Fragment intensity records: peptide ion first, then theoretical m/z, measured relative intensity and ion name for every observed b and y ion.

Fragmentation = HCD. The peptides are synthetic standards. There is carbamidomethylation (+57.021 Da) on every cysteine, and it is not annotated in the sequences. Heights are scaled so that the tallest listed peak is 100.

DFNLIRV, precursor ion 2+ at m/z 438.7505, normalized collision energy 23
(118.086; 10) y1
(263.103; 26) b2
(274.187; 19) y2
(377.146; 17) b3
(387.271; 33) y3
(500.355; 28) y4
(614.398; 100) y5

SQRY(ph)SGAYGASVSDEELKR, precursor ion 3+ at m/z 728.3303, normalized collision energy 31
(175.119; 11) y1
(216.098; 4) b2
(303.214; 5) y2
(337.695; 2) y5++
(415.663; 7) b7++
(416.298; 6) y3
(438.725; 21) y7++
(488.259; 14) y8++
(497.195; 6) b8++
(525.706; 26) b9++
(531.775; 21) y9++
(545.341; 6) y4
(561.224; 14) b10++
(567.293; 11) y10++
(604.740; 12) b11++
(674.383; 17) y5
(677.336; 7) y12++
(759.282; 3) b6
(789.410; 21) y6
(830.319; 39) b7
(876.442; 100) y7
(975.511; 23) y8
(993.383; 22) b8
(1050.404; 16) b9
(1062.543; 35) y9
(1121.441; 13) b10
(1133.580; 12) y10
(1208.473; 3) b11

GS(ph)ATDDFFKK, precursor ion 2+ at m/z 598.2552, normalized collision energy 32
(147.113; 49) y1
(225.027; 2) b2
(275.208; 38) y2
(400.203; 1) y6++
(422.276; 21) y3
(450.727; 12) y7++
(486.245; 9) y8++
(525.202; 3) b9++
(569.345; 38) y4
(684.372; 35) y5
(799.398; 58) y6
(900.446; 100) y7
(971.483; 5) y8

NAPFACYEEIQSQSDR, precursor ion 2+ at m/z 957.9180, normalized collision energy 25
(175.119; 2) y1
(186.087; 2) b2
(283.140; 3) b3
(377.178; 3) y3
(430.208; 2) b4
(501.246; 4) b5
(505.237; 2) y4
(592.269; 7) y5
(661.276; 2) b6
(720.327; 9) y6
(824.340; 1) b7
(833.411; 5) y7
(865.378; 100) y14++
(900.896; 6) y15++
(962.454; 6) y8
(1082.425; 1) b9
(1091.496; 7) y9
(1195.509; 2) b10
(1254.560; 8) y10
(1414.590; 10) y11
(1485.627; 7) y12
(1632.696; 2) y13
(1729.749; 3) y14

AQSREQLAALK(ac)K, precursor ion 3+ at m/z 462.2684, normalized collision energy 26
(147.113; 5) y1
(200.103; 12) b2
(286.692; 3) y5++
(317.218; 12) y2
(350.672; 6) b6++
(407.214; 6) b7++
(430.302; 10) y3
(442.733; 2) b8++
(501.340; 29) y4
(549.835; 1) y9++
(572.279; 2) b5
(572.377; 33) y5
(593.351; 100) y10++
(657.380; 12) y11++
(685.461; 6) y6
(700.337; 18) b6
(813.421; 5) b7

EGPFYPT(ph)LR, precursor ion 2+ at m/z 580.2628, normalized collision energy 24
(175.119; 6) y1
(187.071; 2) b2
(284.124; 3) b3
(288.203; 10) y2
(365.170; 2) y5++
(431.193; 5) b4
(469.217; 4) y3
(487.231; 46) y7++
(515.742; 5) y8++
(566.270; 100) y4
(594.256; 15) b5
(729.333; 32) y5
(876.402; 9) y6
(973.454; 3) y7

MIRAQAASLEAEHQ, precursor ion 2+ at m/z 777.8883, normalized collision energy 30
(147.076; 16) y1
(245.132; 2) b2
(284.135; 73) y2
(401.233; 6) b3
(413.178; 10) y3
(415.221; 3) b8++
(471.763; 3) b9++
(472.270; 2) b4
(484.215; 16) y4
(536.284; 13) b10++
(571.803; 6) b11++
(600.329; 5) b5
(613.258; 5) y5
(636.324; 3) b12++
(655.826; 2) y12++
(671.366; 5) b6
(704.854; 60) b13++
(726.342; 3) y6
(742.403; 10) b7
(813.374; 5) y7
(829.435; 10) b8
(884.411; 4) y8
(942.519; 12) b9
(955.448; 4) y9
(1071.562; 29) b10
(1083.506; 2) y10
(1142.599; 18) b11
(1154.544; 4) y11
(1271.641; 100) b12
(1408.700; 6) b13

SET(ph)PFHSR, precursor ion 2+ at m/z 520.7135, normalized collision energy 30
(175.119; 11) y1
(217.082; 21) b2
(262.151; 15) y2
(273.643; 3) y4++
(322.169; 29) y5++
(398.096; 16) b3
(399.210; 31) y3
(412.676; 7) y6++
(546.278; 15) y4
(643.331; 100) y5
(824.345; 2) y6

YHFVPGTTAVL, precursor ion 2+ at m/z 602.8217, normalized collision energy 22
(132.102; 12) y1
(231.170; 24) y2
(301.130; 6) b2
(302.207; 3) y3
(448.198; 6) b3
(452.222; 17) b8++
(487.740; 75) b9++
(537.274; 62) b10++
(547.266; 24) b4
(658.377; 26) y7
(802.388; 6) b7
(903.436; 12) b8
(974.473; 100) b9
(1073.542; 15) b10

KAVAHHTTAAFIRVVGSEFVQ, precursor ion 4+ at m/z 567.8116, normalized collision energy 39
(147.076; 100) y1
(200.139; 2) b2
(246.145; 11) y2
(254.156; 1) b5++
(299.208; 3) b3
(322.685; 1) b6++
(370.245; 5) b4
(373.209; 2) b7++
(379.205; 3) b11+++
(459.251; 3) b9++
(494.770; 2) b10++
(507.304; 17) b5
(567.319; 5) y10++
(568.304; 5) b11++
(644.363; 9) b6
(676.372; 3) y12++
(702.897; 3) b13++
(745.410; 4) b7
(801.965; 4) b15++
(830.476; 4) b16++
(873.992; 8) b17++
(881.468; 3) y16++
(917.495; 1) b9
(938.513; 26) b18++
(988.532; 1) b10
(1012.047; 2) b19++
(1248.685; 1) b12
(1351.737; 2) y12

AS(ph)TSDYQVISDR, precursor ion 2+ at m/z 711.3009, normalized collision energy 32
(175.119; 32) y1
(239.043; 4) b2
(290.146; 9) y2
(377.178; 85) y3
(440.730; 3) y7++
(490.262; 100) y4
(589.330; 93) y5
(717.389; 90) y6
(880.452; 85) y7
(995.479; 51) y8
(1082.511; 63) y9
(1183.559; 10) y10

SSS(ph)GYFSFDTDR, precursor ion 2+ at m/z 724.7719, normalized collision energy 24
(175.071; 6) b2
(175.119; 6) y1
(290.146; 2) y2
(342.070; 4) b3
(391.194; 8) y3
(399.091; 2) b4
(506.221; 17) y4
(562.154; 9) b5
(653.289; 23) y5
(709.223; 2) b6
(740.321; 67) y6
(887.389; 100) y7
(1050.453; 13) y8
(1107.474; 17) y9
(1274.473; 6) y10

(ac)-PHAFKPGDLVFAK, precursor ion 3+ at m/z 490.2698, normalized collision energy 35
(147.113; 51) y1
(183.113; 3) y3++
(218.150; 31) y2
(277.130; 100) b2
(348.167; 100) b3
(360.695; 6) b6++
(365.218; 41) y3
(389.206; 4) b7++
(423.740; 25) y8++
(446.719; 20) b8++
(464.287; 10) y4
(487.787; 9) y9++
(495.235; 36) b4
(503.261; 25) b9++
(552.795; 12) b10++
(577.371; 16) y5
(596.840; 6) y11++
(623.330; 10) b5
(665.369; 18) y12++
(692.398; 7) y6
(749.419; 26) y7
(777.404; 3) b7
(846.472; 58) y8
(892.431; 7) b8
(974.567; 5) y9
(1005.515; 9) b9
(1121.635; 7) y10
(1192.672; 4) y11

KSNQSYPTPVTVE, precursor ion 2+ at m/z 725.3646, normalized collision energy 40
(148.060; 81) y1
(216.134; 5) b2
(247.129; 61) y2
(330.177; 6) b3
(348.177; 11) y3
(354.669; 4) b6++
(403.196; 4) b7++
(453.719; 5) b8++
(458.236; 17) b4
(502.246; 6) b9++
(544.298; 13) y5
(545.268; 18) b5
(708.331; 100) b6
(805.384; 6) b7
(906.432; 74) b8
(1102.553; 7) b10